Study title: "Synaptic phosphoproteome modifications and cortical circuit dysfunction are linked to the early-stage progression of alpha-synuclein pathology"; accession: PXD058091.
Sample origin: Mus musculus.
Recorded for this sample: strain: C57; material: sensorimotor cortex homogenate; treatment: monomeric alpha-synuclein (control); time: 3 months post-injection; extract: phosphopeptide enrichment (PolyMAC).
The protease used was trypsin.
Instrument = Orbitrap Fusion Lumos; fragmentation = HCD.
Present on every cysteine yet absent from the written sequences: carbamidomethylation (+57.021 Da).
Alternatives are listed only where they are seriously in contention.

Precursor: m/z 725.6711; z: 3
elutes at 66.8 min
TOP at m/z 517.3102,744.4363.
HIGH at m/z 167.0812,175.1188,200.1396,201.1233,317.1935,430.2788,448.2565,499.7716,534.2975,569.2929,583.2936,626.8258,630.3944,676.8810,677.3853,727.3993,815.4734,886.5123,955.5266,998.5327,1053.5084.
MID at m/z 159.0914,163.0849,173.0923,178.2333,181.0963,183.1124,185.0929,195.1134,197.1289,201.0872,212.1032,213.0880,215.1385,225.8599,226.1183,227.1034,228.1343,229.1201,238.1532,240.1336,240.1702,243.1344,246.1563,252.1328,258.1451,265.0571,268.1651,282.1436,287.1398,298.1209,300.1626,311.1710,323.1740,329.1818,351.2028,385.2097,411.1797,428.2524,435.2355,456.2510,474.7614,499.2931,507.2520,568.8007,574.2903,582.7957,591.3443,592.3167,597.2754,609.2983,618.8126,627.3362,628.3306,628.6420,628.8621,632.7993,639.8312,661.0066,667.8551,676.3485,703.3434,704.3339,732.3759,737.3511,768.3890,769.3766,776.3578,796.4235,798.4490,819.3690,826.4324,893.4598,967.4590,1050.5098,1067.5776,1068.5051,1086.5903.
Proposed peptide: AKEVAEVS[Phospho]PMS[Phospho]AANISIAAR
Reliability: very high, 99%
PTMs: phosphorylation on S8 and phosphorylation on S11
Precursor mass error: +3.3 ppm
Cleavages seen: 16 of 19
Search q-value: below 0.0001
Protein match: Voltage-dependent N-type calcium channel subunit alpha-1B (Cacna1b, O55017)
Protein's organism: Mus musculus
Observed mass: 2173.991 Da
Order not fixed by the main ion series: A1-K2, S8-M10
Labelled peaks:
517.3102 → y5
744.4363 → y7
630.3944 → y6
815.4734 → y8
200.1396 → b2
175.1188 → y1
955.5266 → y10-H3PO4
317.1935 → y3
430.2788 → y4
886.5123 → y9
727.3993 → b7
201.1233 → internal IS
1053.5084 → y10
428.2524 → b4
592.3167 → y12-H3PO4^2
628.3306 → b6
329.1818 → b3
201.0872 → internal AE
228.1343 → internal NI
246.1563 → y2
183.1124 → b2-NH3
499.2931 → b5
311.1710 → b3-H2O
796.4235 → b8-H3PO4
173.0923 → internal AE-CO
798.4490 → y8-NH3
229.1201 → internal EV
265.0571 → internal S[Phospho]P
258.1451 → internal KE
240.1336 → internal KE-H2O